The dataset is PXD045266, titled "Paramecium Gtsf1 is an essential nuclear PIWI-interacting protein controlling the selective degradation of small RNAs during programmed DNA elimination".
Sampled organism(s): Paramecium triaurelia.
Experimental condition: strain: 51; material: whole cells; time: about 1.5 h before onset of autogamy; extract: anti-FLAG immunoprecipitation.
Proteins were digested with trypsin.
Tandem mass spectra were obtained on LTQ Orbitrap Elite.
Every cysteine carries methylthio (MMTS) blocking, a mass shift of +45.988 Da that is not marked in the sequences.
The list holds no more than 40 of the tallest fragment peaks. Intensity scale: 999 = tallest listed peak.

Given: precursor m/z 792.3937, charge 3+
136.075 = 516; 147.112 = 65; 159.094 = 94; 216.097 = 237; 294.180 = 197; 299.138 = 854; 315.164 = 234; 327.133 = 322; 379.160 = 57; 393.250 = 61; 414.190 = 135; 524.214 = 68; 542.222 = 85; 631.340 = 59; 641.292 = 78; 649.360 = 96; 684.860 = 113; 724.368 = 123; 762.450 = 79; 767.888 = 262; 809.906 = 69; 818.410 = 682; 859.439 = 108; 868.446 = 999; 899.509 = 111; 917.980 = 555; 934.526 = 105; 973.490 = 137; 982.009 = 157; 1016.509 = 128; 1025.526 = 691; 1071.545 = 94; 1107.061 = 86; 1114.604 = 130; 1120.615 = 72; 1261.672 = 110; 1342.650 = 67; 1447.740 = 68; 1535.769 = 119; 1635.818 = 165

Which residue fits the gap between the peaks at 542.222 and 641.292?
Observed difference: 99.070. Matching residue: valine (V). Residue mass: 99.068.

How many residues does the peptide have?
Its length is 20 residues.

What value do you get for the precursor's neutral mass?
That works out to 2374.159 Da: (m/z − 1.00728) × 3.

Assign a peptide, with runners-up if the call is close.
YYSQVVTSGEFSQHLQQVFK
Estimated confidence: confident, 99%

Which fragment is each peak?
a2 (299.138), y14^2+ (818.410), Y immonium (136.075), b2 (327.133), y13^2+ (767.888), int SQ (216.097), int SQV (315.164), y2 (294.180), y14 (1635.818), y9 (1114.604), y18-NH3^2+ (1016.509), y12^2+ (724.368), y7 (899.509), y10 (1261.672), y15-NH3^2+ (859.439), y5 (649.360), b4 (542.222), y6 (762.450), b5 (641.292), y14-NH3^2+ (809.906), b4-H2O (524.214), y12 (1447.740), y1 (147.112), y3 (393.250), y10^2+ (631.340), int YSQ (379.160)

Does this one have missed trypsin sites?
The peptide contains none.

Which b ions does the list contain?
b2, b4 and b5.